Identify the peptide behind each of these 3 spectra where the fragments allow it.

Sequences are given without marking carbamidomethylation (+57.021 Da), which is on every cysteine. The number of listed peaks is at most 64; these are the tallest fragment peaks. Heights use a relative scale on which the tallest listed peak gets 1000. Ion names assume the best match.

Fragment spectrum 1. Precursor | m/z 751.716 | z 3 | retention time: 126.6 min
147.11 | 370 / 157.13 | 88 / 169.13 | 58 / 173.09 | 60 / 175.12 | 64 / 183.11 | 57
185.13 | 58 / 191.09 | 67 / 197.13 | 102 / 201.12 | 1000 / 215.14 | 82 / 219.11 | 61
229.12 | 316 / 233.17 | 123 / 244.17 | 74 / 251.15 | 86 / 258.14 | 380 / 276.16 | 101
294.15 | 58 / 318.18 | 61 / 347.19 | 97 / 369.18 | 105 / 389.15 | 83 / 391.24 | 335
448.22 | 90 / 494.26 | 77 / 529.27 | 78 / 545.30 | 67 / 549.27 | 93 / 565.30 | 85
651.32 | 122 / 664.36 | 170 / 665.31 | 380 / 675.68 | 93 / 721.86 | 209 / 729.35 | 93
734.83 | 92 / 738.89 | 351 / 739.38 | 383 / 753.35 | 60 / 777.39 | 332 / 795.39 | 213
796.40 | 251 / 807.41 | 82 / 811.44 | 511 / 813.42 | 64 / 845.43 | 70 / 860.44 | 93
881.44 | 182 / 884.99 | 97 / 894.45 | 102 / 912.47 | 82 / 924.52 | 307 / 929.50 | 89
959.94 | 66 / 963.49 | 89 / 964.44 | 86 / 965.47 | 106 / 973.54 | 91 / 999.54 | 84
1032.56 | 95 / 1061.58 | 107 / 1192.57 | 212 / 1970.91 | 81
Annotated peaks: 147.11: y1 +K, 276.16: y2 +E, 347.19: y3 +A, 494.26: y4 +F, 565.30: y5 +A, 664.36: y6 +V, 811.44: y7 +F, 924.52: y8 +L, 1061.58: y9 +H, 738.89: y13(2+), 796.40: y14(2+) +D, 860.44: y15(2+) +K, 675.68: y18(3+) +TGF, 229.12: b2 +DL, 777.39: b7, 1192.57: b11, 665.31: b12(2+) +H, 721.86: b13(2+) +L, 795.39: b14(2+) +F, 258.14: y2-H2O, 369.18: b4-H2O, 201.12: a2, 197.13: internal LT-H2O, 215.14: internal LT, 219.11: internal AF, 251.15: internal HL, 318.18: internal FVA, 448.22: internal GFKD
Hits:
  DLTGFKDPNGFHLFVAFAEK 99%
Matched intensity: 64%; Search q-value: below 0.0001; Protein match: Methyl-accepting chemotaxis protein (Bd3092, Q6MIQ9)

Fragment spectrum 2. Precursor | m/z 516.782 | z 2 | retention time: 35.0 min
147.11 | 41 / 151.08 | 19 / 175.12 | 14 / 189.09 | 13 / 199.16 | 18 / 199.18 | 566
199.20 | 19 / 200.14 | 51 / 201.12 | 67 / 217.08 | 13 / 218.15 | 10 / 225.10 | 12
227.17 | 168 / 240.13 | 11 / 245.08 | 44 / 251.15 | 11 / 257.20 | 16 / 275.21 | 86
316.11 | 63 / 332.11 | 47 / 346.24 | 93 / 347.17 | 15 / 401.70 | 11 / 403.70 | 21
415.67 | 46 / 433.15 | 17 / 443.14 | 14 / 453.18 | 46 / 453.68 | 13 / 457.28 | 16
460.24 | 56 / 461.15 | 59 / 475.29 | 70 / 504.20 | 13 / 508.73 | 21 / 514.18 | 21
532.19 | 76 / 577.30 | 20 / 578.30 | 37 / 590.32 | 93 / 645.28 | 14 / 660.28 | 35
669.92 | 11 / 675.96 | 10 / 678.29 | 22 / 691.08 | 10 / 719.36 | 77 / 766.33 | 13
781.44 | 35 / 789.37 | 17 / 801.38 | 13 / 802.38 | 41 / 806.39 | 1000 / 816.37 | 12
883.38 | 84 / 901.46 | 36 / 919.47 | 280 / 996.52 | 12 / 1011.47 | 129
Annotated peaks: 147.11: y1 +K, 275.21: y2 +K, 346.24: y3 +A, 475.29: y4 +E, 590.32: y5 +D, 719.36: y6 +E, 806.39: y7 +S, 403.70: y7(2+), 919.47: y8 +L, 460.24: y8(2+), 227.17: b2 +IL, 257.20: y2-H2O, 457.28: y4-H2O, 901.46: y8-H2O, 199.18: a2, 189.09: internal SE-CO, 200.14: internal AK, 201.12: internal LS, 217.08: internal SE, 245.08: internal ED, 316.11: internal DEA, 332.11: internal SED, 461.15: internal SEDE
Hits:
  ILSEDEAKK 99%
Matched intensity: 76%; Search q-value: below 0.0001; Protein match: Methyl-accepting chemotaxis protein (Bd3092, Q6MIQ9)

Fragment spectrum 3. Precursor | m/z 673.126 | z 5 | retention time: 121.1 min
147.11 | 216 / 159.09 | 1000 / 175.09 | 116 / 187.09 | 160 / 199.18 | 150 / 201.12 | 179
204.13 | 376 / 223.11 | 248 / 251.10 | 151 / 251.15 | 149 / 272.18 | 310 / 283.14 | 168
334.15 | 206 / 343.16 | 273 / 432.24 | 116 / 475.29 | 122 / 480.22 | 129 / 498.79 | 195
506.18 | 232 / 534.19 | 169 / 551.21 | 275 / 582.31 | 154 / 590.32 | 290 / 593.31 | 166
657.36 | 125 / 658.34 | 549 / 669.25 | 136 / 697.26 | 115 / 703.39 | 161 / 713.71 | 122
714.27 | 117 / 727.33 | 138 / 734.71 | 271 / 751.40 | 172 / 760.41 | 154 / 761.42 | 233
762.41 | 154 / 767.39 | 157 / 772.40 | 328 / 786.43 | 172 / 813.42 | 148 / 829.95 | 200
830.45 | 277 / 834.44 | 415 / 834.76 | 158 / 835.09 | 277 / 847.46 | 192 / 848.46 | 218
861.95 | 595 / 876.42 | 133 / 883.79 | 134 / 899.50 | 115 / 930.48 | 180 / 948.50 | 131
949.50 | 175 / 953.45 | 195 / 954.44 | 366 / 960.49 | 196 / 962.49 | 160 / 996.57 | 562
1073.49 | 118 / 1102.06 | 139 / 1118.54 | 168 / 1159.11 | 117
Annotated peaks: 147.11: y1 +K, 204.13: y2 +G, 432.24: y4 +LD, 658.34: y6 +PE, 786.43: y7 +K, 996.57: y9 +PI, 498.79: y9(2+), 813.42: y14(2+), 861.95: y15(2+) +P, 930.48: y16(2+) +H, 734.71: y19(3+) +NDL, 772.40: y20(3+) +I, 251.10: b2 +YS, 551.21: b5 +GNE, 714.27: b6 +Y, 829.95: y15-CH4SO(2+), 534.19: b5-NH3, 223.11: a2, 251.15: internal LH, 334.15: internal FW, 343.16: internal IND, 480.22: internal NDLH, 727.33: internal PTMLM(+15.99)H, 159.09: Imm-W, 830.45: y15-CH4SO(2+) M+1
Hits:
  YSGNEYFWINDLHPTMLM(+15.99)HPIKPELDGK 50%
  YSGNEYFWINDLHPTM(+15.99)LMHPIKPELDGK 45%
Positional isomers that this scan does not fully resolve.
Protein match: Methyl-accepting chemotaxis protein (Bd3092, Q6MIQ9)

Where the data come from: Protease used: trypsin. Fragmentation method: HCD.